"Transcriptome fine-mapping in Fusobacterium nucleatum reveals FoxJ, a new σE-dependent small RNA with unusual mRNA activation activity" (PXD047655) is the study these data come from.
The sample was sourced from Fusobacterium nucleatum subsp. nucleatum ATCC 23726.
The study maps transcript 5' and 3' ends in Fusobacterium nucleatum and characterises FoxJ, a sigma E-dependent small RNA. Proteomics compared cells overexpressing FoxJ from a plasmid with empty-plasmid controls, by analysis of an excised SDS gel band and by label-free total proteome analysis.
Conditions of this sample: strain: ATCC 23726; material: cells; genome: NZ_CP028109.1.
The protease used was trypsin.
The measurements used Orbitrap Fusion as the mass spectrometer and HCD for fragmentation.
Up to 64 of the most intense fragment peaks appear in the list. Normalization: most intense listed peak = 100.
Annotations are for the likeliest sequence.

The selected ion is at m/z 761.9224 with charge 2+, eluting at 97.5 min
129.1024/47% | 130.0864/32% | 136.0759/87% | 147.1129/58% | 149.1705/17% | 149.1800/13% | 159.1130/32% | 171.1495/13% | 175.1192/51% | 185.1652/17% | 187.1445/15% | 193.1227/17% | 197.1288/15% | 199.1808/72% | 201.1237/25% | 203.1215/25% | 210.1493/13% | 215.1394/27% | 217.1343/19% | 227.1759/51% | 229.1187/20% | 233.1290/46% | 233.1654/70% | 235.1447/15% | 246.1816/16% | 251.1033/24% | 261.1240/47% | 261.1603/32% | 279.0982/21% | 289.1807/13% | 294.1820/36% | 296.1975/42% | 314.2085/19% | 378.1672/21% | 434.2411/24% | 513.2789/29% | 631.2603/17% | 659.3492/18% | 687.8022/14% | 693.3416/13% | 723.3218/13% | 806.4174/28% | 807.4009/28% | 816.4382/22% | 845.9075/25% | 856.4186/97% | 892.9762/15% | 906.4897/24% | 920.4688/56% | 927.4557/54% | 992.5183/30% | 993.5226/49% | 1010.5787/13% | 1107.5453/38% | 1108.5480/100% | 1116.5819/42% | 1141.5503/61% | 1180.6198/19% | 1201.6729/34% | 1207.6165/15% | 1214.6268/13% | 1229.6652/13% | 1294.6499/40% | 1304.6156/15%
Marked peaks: 147.11 [y1 +K] | 294.18 [y2 +F] | 513.28 [b5] | 816.44 [b8 +GVF] | 1116.58 [b12] | 1229.67 [b13 +I] | 129.10 [y1-H2O] | 130.09 [y1-NH3] | 1201.67 [a13]
Candidate peptides:
1. RLGADGVFVGSGIFK, 0.90
Monoisotopic mass: 1521.8304 Da
Share of listed intensity explained: 15%
Bonds covered: 5 of 14
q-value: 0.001
Neutral mass: 1521.830 Da
Order not fixed by the main ion series: R1-D5, G6-F8, V9-G12
Probably mixed in: ILSVDSVFANAIDR (2+, m/z 760.41): 175.12 [y1] | 227.18 [b2] | 314.21 [b3] | 659.35 [y6] | 806.42 [y7] | 992.52 [y9] | 1107.55 [y10]